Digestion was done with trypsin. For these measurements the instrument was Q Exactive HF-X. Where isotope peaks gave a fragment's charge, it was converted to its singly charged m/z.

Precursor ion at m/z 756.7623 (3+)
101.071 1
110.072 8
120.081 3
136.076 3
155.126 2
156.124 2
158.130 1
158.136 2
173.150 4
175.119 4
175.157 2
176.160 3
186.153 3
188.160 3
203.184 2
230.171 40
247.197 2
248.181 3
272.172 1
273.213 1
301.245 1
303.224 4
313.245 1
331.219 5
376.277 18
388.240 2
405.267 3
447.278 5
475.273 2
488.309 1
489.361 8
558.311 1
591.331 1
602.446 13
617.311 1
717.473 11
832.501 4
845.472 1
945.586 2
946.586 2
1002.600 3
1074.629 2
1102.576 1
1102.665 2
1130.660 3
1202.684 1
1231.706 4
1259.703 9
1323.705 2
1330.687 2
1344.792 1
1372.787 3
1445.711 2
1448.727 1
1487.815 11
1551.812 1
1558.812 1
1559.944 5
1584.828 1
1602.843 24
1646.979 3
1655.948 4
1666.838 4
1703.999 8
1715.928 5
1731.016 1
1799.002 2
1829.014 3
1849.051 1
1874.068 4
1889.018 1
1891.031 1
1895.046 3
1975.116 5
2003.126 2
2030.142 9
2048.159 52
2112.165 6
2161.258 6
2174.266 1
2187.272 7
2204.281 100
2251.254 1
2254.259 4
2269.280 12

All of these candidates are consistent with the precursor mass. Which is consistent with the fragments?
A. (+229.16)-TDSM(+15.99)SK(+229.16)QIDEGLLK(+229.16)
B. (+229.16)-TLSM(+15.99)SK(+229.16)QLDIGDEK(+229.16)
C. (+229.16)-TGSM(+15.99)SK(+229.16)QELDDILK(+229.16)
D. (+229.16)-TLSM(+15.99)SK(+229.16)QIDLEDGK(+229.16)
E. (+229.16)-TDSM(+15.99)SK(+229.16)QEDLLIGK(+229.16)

Answer: C ((+229.16)-TGSM(+15.99)SK(+229.16)QELDDILK(+229.16)). The b and y ions that match come to 5 for A, 2 for B, 16 for C, 2 for D and 2 for E.

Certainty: confident
Annotation: 376.277 (y1), 489.361 (y2), 602.446 (y3), 717.473 (y4), 832.501 (y5), 945.586 (y6), 1074.629 (y7), 1202.684 (y8), 1559.944 (y9), 1646.979 (y10), 331.219 (b1), 388.240 (b2), 475.273 (b3), 1323.705 (b8), 1551.812 (b10), 1666.838 (b11), 1874.068 (y13-CH4SO), 558.311 (b4-CH4SO), 1002.600 (b6-CH4SO), 1130.660 (b7-CH4SO), 1259.703 (b8-CH4SO), 1372.787 (b9-CH4SO), 1487.815 (b10-CH4SO), 1602.843 (b11-CH4SO), 1715.928 (b12-CH4SO), 1829.014 (b13-CH4SO), 303.224 (a1), 447.278 (a3), 101.071 (imm Q), 230.171 (tag ion)